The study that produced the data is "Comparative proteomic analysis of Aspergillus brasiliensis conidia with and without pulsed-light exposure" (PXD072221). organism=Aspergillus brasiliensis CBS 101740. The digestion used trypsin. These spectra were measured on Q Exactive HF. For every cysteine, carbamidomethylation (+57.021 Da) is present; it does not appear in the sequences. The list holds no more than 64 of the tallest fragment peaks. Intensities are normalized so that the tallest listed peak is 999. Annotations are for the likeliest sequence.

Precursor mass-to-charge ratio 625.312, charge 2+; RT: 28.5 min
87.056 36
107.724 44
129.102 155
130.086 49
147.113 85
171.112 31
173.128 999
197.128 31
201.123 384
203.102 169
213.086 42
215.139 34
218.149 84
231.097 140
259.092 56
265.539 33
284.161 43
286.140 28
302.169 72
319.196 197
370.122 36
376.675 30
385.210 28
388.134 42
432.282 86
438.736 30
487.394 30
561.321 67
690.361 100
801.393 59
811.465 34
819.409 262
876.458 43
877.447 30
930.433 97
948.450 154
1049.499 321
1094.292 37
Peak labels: {"a2": 173.128, "b2": 201.123, "y9": 1049.499, "y7": 819.409, "y3": 319.196, "internal TE-CO": 203.102, "y1-H2O": 129.102, "y8": 948.450, "internal TE": 231.097, "y6": 690.361, "y8-H2O": 930.433, "y4": 432.282, "y1": 147.113, "y2": 218.149, "b3": 302.169, "y5": 561.321, "y7-H2O": 801.393, "internal EE": 259.092, "y1-NH3": 130.086, "b3-H2O": 284.161, "internal EEE": 388.134, "internal TE-H2O": 213.086, "internal EEE-H2O": 370.122, "internal LT": 215.139, "internal LT-H2O": 197.128}
Leading candidate: SLTEEEEITAK
How sure: 99%
Runners-up: none found
Modifications: none
Calculated mass: 1248.6085 Da
Cleavages seen: 9 of 10
Protein's organism: Aspergillus brasiliensis
Neutral mass: 1248.609 Da
Termini: one end was not made by the enzyme